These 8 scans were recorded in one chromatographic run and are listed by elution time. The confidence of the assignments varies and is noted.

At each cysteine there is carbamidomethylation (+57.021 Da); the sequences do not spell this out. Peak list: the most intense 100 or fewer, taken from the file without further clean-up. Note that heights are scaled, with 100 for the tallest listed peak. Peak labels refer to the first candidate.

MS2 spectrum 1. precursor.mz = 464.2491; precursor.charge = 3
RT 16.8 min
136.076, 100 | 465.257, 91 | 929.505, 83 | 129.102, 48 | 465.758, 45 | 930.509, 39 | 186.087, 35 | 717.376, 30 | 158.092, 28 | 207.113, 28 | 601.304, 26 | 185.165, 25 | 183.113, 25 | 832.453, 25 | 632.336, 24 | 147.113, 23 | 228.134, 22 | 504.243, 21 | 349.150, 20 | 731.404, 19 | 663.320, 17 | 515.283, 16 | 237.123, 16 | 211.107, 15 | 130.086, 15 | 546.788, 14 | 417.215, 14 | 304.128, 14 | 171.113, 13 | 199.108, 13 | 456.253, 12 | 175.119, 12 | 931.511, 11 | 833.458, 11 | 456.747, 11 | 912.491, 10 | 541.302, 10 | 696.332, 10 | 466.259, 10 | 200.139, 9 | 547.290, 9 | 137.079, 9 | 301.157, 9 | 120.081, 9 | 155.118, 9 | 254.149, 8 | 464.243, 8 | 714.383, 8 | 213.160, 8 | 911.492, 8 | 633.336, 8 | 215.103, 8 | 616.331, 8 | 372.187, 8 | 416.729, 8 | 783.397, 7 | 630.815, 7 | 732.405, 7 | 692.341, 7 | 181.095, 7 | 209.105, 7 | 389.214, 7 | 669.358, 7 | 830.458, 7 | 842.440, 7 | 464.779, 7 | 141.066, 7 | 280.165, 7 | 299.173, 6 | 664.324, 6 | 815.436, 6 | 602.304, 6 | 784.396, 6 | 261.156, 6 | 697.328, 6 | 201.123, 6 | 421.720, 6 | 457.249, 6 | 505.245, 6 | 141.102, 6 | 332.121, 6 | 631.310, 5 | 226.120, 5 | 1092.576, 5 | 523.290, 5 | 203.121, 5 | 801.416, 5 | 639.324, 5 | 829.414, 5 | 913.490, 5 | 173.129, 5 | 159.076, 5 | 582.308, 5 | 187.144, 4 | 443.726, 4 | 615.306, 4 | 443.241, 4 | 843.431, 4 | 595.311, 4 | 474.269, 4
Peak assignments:
136.076 immonium Y
929.505 y8+
129.102 y1-H2O+
930.509 y8+ isotope
186.087 int(NA)
158.092 int(NA-CO)
183.113 int(TV-H2O)
832.453 y7+
632.336 y5+
147.113 y1+
228.134 b2+
504.243 y4+
349.150 int(NAY)
731.404 y6+
211.107 b2-NH3+
130.086 y1-NH3+
546.788 y9++
171.113 int(PT-CO)
199.108 int(PT)
456.253 y8-H2O++
931.511 y8+ 2nd isotope
833.458 y7+ isotope
456.747 y8-NH3++
541.302 int(PTVKD)
200.139 a2+
547.290 y9++ isotope
137.079 immonium Y isotope
714.383 y6-NH3+
911.492 y8-H2O+
633.336 y5+ isotope
372.187 y3-NH3+
416.729 y7++
630.815 y11-NH3++
732.405 y6+ isotope
181.095 int(PT-H2O)
389.214 y3+
669.358 int(PTVKDQ)
299.173 b3+
261.156 y2+
201.123 int(TV)
457.249 y8-NH3++ isotope
505.245 y4+ isotope
1092.576 y9+
639.324 y11++
173.129 int(TV-CO)
582.308 y10++
615.306 y5-NH3+
Candidate peptides:
- LNAYPTVKDQNK: 0.75

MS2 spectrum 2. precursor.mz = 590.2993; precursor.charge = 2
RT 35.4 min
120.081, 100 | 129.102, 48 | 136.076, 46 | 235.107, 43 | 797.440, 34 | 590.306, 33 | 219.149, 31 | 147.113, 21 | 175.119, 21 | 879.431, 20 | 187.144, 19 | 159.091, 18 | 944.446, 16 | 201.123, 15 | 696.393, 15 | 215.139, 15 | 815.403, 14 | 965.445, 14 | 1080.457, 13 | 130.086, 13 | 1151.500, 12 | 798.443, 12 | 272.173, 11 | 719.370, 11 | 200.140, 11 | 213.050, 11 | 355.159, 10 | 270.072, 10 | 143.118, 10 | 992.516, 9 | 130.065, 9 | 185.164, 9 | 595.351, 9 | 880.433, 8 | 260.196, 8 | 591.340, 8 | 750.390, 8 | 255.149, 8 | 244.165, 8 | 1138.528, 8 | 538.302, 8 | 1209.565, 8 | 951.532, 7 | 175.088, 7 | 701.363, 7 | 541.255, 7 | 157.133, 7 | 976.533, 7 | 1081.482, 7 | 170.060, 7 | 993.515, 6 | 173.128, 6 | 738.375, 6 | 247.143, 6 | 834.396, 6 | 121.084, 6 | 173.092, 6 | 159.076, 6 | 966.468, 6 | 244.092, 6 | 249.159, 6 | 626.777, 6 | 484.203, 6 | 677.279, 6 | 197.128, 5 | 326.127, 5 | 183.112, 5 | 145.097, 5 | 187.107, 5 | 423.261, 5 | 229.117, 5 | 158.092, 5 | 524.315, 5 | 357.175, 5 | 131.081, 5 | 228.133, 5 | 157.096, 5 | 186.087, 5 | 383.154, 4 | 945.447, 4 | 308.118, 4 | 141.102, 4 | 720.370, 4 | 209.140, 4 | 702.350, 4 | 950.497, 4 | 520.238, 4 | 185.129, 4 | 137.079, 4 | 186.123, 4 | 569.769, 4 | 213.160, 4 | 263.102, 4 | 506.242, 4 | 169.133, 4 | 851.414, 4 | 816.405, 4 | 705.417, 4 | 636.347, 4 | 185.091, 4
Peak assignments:
136.076 immonium Y
175.119 y1+
879.431 y7+
159.091 immonium W
272.173 a2+
992.516 y8+
880.433 y7+ isotope
750.390 y6+
993.515 y8+ isotope
158.092 y1-NH3+
137.079 immonium Y isotope
636.347 y5+
Candidate peptides:
- WLENANYLR with an M+1 precursor: 0.75

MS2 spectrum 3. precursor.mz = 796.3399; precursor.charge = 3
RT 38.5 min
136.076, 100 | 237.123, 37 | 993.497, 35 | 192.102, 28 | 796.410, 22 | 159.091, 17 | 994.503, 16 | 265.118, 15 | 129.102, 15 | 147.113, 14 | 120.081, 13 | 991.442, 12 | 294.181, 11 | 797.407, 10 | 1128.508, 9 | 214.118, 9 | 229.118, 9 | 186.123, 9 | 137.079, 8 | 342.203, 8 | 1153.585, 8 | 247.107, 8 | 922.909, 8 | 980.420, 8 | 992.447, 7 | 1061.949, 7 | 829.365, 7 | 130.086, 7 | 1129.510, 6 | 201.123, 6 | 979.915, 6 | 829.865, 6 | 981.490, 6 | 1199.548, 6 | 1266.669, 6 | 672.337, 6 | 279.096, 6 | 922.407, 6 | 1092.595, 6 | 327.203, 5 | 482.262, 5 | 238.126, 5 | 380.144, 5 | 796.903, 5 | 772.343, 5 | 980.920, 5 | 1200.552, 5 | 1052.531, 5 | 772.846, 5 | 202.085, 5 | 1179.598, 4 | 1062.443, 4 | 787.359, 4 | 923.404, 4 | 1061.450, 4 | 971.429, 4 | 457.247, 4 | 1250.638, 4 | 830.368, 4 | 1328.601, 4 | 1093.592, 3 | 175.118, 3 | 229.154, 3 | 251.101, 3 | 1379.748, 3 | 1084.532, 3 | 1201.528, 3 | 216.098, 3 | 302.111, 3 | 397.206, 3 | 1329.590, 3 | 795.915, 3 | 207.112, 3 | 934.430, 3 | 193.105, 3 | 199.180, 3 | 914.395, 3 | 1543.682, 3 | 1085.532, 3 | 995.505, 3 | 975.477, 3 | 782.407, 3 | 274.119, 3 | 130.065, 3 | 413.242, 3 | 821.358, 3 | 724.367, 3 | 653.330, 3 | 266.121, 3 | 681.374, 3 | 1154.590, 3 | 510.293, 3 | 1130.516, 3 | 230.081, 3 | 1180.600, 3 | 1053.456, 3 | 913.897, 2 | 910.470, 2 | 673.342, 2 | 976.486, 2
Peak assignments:
136.076 immonium Y
237.123 a2+
159.091 immonium W
265.118 b2+
129.102 y1-H2O+
147.113 y1+
120.081 immonium F
991.442 y8+
294.181 y2+
1128.508 y9+
137.079 immonium Y isotope
247.107 b2-H2O+
922.909 y15++ isotope
980.420 y16++ isotope
992.447 y8+ isotope
1061.949 y17++ isotope
829.365 y14++
130.086 y1-NH3+
1129.510 y9+ isotope
979.915 y16++
829.865 y14++ isotope
1199.548 y10+
672.337 y5+
279.096 int(YD)
922.407 y15++
238.126 a2+ isotope
380.144 int(TYD)
772.343 y13++
980.920 y16++ 2nd isotope
1200.552 y10+ isotope
772.846 y13++ isotope
1062.443 y17++ 2nd isotope
787.359 y6+
923.404 y15++ 2nd isotope
1061.450 y17++
457.247 y3+
830.368 y14++ 2nd isotope
1328.601 y11+
251.101 int(YD-CO)
216.098 int(SQ)
302.111 int(DW)
934.430 y7+
914.395 y15-NH3++ isotope
1543.682 y13+
274.119 int(DW-CO)
266.121 b2+ isotope
1130.516 y9+ 2nd isotope
913.897 y15-NH3++
673.342 y5+ isotope
Candidate peptides:
- YTYDWNSQEAHGFDTNYFK with an M+1 precursor: 0.99

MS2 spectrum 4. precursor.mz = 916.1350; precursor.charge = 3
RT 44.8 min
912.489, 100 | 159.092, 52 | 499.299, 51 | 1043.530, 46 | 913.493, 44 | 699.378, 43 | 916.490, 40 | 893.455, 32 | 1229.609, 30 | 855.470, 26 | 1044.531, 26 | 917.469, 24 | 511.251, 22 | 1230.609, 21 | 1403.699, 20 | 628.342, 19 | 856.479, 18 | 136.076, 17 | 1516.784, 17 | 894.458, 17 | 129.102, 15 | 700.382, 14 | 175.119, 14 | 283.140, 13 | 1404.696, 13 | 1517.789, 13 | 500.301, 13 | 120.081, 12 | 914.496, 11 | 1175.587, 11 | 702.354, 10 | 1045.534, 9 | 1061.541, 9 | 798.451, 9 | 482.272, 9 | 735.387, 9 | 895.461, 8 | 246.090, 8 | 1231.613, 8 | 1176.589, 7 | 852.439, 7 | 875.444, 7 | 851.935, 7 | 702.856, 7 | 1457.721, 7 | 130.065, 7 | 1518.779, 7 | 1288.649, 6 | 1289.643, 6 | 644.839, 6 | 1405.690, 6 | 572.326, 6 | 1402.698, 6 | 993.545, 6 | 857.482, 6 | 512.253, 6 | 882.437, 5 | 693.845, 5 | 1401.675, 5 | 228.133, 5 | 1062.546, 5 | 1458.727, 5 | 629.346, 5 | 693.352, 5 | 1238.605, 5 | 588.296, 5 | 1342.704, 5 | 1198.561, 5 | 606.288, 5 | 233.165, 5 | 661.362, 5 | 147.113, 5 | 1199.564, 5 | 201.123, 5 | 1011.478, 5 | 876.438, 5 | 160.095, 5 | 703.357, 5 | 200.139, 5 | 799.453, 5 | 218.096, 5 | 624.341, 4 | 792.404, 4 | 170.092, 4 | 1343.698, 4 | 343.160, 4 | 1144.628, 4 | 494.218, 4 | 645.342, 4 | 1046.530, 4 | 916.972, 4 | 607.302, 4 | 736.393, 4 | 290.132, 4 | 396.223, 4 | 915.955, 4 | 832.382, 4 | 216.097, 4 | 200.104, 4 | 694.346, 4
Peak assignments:
912.489 y9+
159.092 immonium W
499.299 y4+
1043.530 y10+
913.493 y9+ isotope
699.378 y6+
893.455 b8+
1229.609 y11+
855.470 y8+
1044.531 y10+ isotope
511.251 int(PANID)
1230.609 y11+ isotope
1403.699 b13+
628.342 y5+
856.479 y8+ isotope
136.076 immonium Y
1516.784 b14+
894.458 b8+ isotope
700.382 y6+ isotope
175.119 y1+
283.140 int(PAN)
1404.696 b13+ isotope
1517.789 b14+ isotope
500.301 y4+ isotope
914.496 y9+ 2nd isotope
1175.587 b11+
702.354 b13++
1045.534 y10+ 2nd isotope
1061.541 b10+
798.451 y7+
482.272 y4-NH3+
735.387 b6+
895.461 b8+ 2nd isotope
246.090 int(MGG)
1231.613 y11+ 2nd isotope
1176.589 b11+ isotope
852.439 b15++ isotope
875.444 b8-H2O+
851.935 b15++
702.856 b13++ isotope
1457.721 y13+
1518.779 b14+ 2nd isotope
644.839 b12++
1405.690 b13+ 2nd isotope
572.326 b5+
857.482 y8+ 2nd isotope
512.253 int(PANID) isotope
693.845 b13-NH3++
228.133 int(NI)
1062.546 b10+ isotope
1458.727 y13+ isotope
629.346 y5+ isotope
693.352 b13-H2O++
588.296 b11++
1342.704 y12+
160.095 immonium W isotope
703.357 b13++ 2nd isotope
200.139 int(NI-CO)
799.453 y7+ isotope
792.404 b7+
1343.698 y12+ isotope
343.160 int(NID)
645.342 b12++ isotope
1046.530 y10+ 3rd isotope
736.393 b6+ isotope
396.223 int(PANI)
200.104 int(AQ)
694.346 b13-NH3++ isotope
Candidate peptides:
- KLMAQYGTPANIDIWMGGVAEPLNR with an M+1 precursor: 0.99

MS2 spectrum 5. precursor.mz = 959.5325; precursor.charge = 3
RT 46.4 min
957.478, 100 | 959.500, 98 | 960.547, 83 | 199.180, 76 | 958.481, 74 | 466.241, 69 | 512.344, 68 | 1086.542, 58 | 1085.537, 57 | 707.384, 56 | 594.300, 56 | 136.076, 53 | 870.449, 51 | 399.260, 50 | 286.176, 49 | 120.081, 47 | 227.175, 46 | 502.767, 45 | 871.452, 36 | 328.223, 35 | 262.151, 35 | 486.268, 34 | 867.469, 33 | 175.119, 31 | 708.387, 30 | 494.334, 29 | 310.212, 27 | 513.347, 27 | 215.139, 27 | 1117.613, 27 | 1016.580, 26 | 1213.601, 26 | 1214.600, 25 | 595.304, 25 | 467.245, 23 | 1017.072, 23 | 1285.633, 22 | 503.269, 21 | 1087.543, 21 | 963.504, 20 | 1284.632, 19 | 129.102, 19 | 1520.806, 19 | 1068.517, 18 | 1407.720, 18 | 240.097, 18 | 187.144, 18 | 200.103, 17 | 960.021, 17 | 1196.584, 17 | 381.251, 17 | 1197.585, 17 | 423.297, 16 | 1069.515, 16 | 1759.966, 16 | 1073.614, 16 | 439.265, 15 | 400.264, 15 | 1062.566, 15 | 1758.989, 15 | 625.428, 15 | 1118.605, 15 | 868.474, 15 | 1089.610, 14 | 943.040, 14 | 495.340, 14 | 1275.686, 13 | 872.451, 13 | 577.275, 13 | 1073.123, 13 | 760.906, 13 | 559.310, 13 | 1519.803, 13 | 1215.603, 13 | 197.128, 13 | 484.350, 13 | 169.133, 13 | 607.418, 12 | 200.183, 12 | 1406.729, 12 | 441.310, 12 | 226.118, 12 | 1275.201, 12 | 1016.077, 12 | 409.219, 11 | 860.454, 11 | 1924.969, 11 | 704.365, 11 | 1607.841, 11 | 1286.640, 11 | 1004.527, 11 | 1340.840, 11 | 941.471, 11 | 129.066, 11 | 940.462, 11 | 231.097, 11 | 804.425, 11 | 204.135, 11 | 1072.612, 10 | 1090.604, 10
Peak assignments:
120.081 immonium F
502.767 b9++
486.268 b4+
867.469 b8+
1117.613 b10+
503.269 b9++ isotope
129.102 y1-H2O+
1758.989 y16+
868.474 b8+ isotope
1089.610 a10+
559.310 b10++
1004.527 b9+
204.135 y2+
1090.604 a10+ isotope
Candidate peptides:
- RTIDPNGLHLPSFSPSPQLIFIIQGK with an M+1 precursor: 0.85

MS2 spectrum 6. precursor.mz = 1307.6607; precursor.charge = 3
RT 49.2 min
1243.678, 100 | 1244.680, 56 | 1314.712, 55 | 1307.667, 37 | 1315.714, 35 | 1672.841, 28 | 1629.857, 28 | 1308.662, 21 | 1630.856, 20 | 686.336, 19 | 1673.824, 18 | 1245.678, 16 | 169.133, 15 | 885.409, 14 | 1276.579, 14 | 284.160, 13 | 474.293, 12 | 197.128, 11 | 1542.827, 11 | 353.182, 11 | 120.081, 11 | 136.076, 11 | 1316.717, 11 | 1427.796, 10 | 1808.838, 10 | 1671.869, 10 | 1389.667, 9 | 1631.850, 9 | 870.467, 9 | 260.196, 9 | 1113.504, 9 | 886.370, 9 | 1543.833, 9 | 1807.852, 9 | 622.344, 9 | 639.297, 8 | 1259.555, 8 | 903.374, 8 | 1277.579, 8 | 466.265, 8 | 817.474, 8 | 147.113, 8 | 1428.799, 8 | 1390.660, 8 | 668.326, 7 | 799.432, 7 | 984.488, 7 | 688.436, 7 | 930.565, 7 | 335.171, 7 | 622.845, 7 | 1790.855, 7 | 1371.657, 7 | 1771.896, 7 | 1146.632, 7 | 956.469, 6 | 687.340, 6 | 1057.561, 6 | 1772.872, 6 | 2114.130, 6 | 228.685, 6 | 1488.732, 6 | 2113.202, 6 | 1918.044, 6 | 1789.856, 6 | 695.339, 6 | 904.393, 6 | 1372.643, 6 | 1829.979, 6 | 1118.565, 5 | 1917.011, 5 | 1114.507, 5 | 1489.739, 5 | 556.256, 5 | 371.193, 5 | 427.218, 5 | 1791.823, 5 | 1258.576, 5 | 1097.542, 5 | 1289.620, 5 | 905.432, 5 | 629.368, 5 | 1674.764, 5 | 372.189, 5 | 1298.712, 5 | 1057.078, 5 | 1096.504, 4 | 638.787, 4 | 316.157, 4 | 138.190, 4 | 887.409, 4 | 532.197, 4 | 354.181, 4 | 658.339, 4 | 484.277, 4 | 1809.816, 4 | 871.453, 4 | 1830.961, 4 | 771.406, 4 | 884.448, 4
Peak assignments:
1243.678 y11+
1244.680 y11+ isotope
1314.712 y12+
1315.714 y12+ isotope
1629.857 y15+
1630.856 y15+ isotope
1245.678 y11+ 2nd isotope
169.133 int(PV-CO)
1276.579 b13+
284.160 int(PVS)
474.293 y4+
197.128 int(PV)
1542.827 y14+
120.081 immonium F
136.076 immonium Y
1316.717 y12+ 2nd isotope
1427.796 y13+
1389.667 b14+
1631.850 y15+ 2nd isotope
260.196 y2+
1113.504 b12+
1543.833 y14+ isotope
1807.852 b18+
622.344 y11++
1259.555 b13-NH3+
903.374 b10+
1277.579 b13+ isotope
817.474 y7+
147.113 y1+
1428.799 y13+ isotope
1390.660 b14+ isotope
930.565 y8+
622.845 y11++ isotope
1790.855 b18-H2O+ isotope
1371.657 b14-H2O+
1146.632 y10+
1488.732 b15+
1789.856 b18-H2O+
1372.643 b14-NH3+
1829.979 y17+
1917.011 y18+
1114.507 b12+ isotope
1489.739 b15+ isotope
371.193 int(PVSS)
427.218 int(PSEI)
1258.576 b13-H2O+
372.189 b5+
1057.078 y20++
1096.504 b12-NH3+
354.181 b5-H2O+
484.277 int(PVSSI)
Candidate peptides:
- GGGSLSQDNSPLYIVDGFPVSSISDIAPSEIETIDVLK with an M+1 precursor: 0.99

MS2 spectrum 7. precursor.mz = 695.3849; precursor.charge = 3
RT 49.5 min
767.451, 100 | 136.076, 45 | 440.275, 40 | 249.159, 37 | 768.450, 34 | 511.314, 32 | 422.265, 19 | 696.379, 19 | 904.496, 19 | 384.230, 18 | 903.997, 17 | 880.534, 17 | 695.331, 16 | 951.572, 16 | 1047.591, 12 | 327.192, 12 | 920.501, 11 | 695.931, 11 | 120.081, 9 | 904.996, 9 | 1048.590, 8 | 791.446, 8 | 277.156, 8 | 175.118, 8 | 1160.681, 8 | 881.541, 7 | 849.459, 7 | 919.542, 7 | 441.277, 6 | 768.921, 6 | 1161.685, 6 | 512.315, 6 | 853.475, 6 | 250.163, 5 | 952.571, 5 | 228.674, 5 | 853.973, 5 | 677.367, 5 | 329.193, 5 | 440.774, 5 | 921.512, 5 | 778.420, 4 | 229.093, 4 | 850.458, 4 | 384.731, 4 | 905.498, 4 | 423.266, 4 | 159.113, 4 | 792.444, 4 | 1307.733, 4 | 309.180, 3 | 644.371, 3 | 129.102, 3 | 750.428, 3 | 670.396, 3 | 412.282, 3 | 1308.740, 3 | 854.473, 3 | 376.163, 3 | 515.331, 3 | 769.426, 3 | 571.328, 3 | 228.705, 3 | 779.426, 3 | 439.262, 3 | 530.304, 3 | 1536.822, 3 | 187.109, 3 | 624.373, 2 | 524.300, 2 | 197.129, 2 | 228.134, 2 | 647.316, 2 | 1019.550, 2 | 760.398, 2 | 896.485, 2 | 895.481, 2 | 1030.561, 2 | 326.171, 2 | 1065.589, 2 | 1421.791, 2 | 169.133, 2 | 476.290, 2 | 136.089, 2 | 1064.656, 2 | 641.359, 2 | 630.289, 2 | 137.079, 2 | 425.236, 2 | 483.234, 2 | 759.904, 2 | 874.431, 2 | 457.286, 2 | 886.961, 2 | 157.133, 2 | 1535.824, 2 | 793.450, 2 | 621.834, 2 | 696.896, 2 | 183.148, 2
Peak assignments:
136.076 immonium Y
249.159 a2+
904.496 y15++ isotope
903.997 y15++
1047.591 y8+
120.081 immonium F
904.996 y15++ 2nd isotope
1048.590 y8+ isotope
791.446 y6+
277.156 b2+
175.118 y1+
1160.681 y9+
919.542 y7+
1161.685 y9+ isotope
853.475 y14++
250.163 a2+ isotope
853.973 y14++ isotope
905.498 y15++ 3rd isotope
792.444 y6+ isotope
1307.733 y10+
644.371 y5+
1308.740 y10+ isotope
854.473 y14++ 2nd isotope
376.163 int(NNF)
515.331 y4+
530.304 b5-H2O+
1536.822 y12+ isotope
524.300 y8++
895.481 y15-NH3++
1030.561 y8-NH3+
1421.791 y11+
137.079 immonium Y isotope
759.904 y12-NH3++
1535.824 y12+
793.450 y6+ 2nd isotope
Candidate peptides:
- YITGINNFIQKFENLLR with an M+1 precursor: 0.99

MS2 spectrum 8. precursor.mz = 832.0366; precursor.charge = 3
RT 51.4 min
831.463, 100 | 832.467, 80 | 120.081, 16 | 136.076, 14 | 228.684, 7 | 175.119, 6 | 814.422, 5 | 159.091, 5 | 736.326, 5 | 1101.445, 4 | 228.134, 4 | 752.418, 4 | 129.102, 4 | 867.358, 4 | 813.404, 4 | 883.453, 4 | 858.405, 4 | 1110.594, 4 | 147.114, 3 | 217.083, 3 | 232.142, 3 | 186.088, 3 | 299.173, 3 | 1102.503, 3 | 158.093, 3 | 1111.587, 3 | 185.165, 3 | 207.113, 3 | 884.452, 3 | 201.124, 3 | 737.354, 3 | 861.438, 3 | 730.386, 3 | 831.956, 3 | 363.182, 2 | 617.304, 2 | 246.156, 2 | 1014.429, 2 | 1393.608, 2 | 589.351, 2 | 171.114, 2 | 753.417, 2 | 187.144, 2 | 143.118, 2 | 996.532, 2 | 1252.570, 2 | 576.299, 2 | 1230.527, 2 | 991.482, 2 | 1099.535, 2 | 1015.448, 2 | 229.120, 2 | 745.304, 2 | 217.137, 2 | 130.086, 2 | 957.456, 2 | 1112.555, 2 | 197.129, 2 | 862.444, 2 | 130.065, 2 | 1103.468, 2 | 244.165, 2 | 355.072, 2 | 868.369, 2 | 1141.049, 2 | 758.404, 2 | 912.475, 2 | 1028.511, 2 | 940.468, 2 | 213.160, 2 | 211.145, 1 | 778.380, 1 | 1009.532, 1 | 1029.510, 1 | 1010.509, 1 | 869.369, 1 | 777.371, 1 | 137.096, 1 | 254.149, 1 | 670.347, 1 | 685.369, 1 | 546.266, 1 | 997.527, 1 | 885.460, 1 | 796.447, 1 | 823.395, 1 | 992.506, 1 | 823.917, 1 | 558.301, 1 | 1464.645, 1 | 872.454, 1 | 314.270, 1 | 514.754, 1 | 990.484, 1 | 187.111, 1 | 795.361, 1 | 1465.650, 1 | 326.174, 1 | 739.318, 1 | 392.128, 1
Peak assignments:
120.081 immonium F
136.076 immonium Y
175.119 y1+
736.326 y6+
867.358 y7+
217.083 b2+
232.142 y2+
158.093 y1-NH3+
363.182 y3+
1014.429 y8+
576.299 y5+
1230.527 y10+
1099.535 b12+
745.304 b8+
957.456 b10+
868.369 y7+ isotope
869.369 y7+ 2nd isotope
Candidate peptides:
- TDADAEAALVAAYESFMCNVMGR with an M+2 precursor: 0.99

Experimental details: Enzyme: trypsin. The fragmentation method was HCD, and the measurements were made on Q Exactive HF.